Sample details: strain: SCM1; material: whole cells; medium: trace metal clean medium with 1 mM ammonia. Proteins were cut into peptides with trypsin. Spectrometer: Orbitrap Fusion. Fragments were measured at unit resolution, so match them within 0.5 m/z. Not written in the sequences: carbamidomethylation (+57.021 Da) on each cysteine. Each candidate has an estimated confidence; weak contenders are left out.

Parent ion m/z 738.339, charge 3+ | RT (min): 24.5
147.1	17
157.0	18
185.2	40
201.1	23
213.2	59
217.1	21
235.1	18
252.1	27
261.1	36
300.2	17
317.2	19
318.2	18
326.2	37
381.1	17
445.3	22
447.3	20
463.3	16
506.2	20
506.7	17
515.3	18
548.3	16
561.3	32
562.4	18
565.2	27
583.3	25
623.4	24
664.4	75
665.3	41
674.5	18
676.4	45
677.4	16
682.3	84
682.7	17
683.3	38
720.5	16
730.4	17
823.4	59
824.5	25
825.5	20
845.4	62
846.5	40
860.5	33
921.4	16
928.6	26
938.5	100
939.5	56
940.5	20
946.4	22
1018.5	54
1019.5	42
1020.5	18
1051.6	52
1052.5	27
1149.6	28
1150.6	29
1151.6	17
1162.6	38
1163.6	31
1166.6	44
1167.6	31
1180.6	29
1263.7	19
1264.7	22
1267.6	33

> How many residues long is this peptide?
Residues: 19.

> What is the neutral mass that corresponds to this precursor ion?
The calculation (m/z − 1.00728) × 3 returns 2211.995 Da.

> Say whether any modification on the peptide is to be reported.
Nope.

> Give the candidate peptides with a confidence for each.
1. NHETTVYTTDLDFDNSVNK (confidence 99%)

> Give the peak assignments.
147.1 -> y1 | 235.1 -> b2-NH3 | 252.1 -> b2 | 261.1 -> y2 | 381.1 -> b3 | 447.3 -> y4 | 515.3 -> b9-H2O^2 | 561.3 -> y5 | 565.2 -> b5-H2O | 583.3 -> b5 | 664.4 -> b6-H2O | 665.3 -> b6-H2O M+1 | 676.4 -> y6 | 677.4 -> y6 M+1 | 682.3 -> b6 | 823.4 -> y7 | 824.5 -> y7 M+1 | 845.4 -> b7 | 846.5 -> b7 M+1 | 921.4 -> y8-NH3 | 938.5 -> y8 | 939.5 -> y8 M+1 | 946.4 -> b8 | 1051.6 -> y9 | 1052.5 -> y9 M+1 | 1149.6 -> y10-NH3 | 1162.6 -> b10 | 1163.6 -> b10 M+1 | 1166.6 -> y10 | 1167.6 -> y10 M+1 | 1267.6 -> y11